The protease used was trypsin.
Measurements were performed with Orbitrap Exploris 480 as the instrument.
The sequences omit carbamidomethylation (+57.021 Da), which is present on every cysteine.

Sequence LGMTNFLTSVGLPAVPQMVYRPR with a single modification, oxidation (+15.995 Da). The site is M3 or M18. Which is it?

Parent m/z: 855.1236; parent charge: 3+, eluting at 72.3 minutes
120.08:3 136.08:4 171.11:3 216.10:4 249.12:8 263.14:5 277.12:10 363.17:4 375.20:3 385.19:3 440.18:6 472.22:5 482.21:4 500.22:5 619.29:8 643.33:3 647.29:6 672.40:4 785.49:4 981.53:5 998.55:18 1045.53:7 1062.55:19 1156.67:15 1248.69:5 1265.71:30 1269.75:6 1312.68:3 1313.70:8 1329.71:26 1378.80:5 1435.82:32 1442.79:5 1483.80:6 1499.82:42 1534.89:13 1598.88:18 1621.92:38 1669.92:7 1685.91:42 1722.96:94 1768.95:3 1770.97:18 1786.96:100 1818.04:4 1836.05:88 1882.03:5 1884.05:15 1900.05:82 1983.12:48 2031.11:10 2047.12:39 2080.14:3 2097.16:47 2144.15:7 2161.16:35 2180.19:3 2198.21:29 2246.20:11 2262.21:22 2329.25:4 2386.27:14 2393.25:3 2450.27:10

The peptide is LGMTNFLTSVGLPAVPQM[Oxidation]VYRPR, with the modification on M18. The modification must be on M18, not on M3, to fit y15+ at 1685.91, y16+ at 1786.96 and y17+ at 1900.05.

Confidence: 99%
Matched peaks: 120.08 (immonium F) | 136.08 (immonium Y) | 171.11 (b2+) | 216.10 (internal TN) | 263.14 (internal VY) | 363.17 (internal TNF) | 375.20 (internal NFL) | 385.19 (b4-H2O+) | 472.22 (internal VPQM[Oxidation]) | 500.22 (b5-NH3+) | 647.29 (b6-NH3+) | 998.55 (y8-CH4SO+) | 1045.53 (y8-NH3+) | 1062.55 (y8+) | 1265.71 (y11-CH4SO+) | 1312.68 (y11-NH3+) | 1313.70 (b13-H2O+) | 1329.71 (y11+) | 1378.80 (y12-CH4SO+) | 1435.82 (y13-CH4SO+) | 1442.79 (y12+) | 1483.80 (b15-H2O+) | 1499.82 (y13+) | 1534.89 (y14-CH4SO+) | 1621.92 (y15-CH4SO+) | 1685.91 (y15+) | 1722.96 (y16-CH4SO+) | 1768.95 (y16-H2O+) | 1786.96 (y16+) | 1836.05 (y17-CH4SO+) | 1882.03 (y17-H2O+) | 1900.05 (y17+) | 1983.12 (y18-CH4SO+) | 2047.12 (y18+) | 2097.16 (y19-CH4SO+) | 2144.15 (y19-NH3+) | 2161.16 (y19+) | 2198.21 (y20-CH4SO+) | 2262.21 (y20+) | 2329.25 (y21-CH4SO+) | 2386.27 (y22-CH4SO+) | 2393.25 (y21+) | 2450.27 (y22+)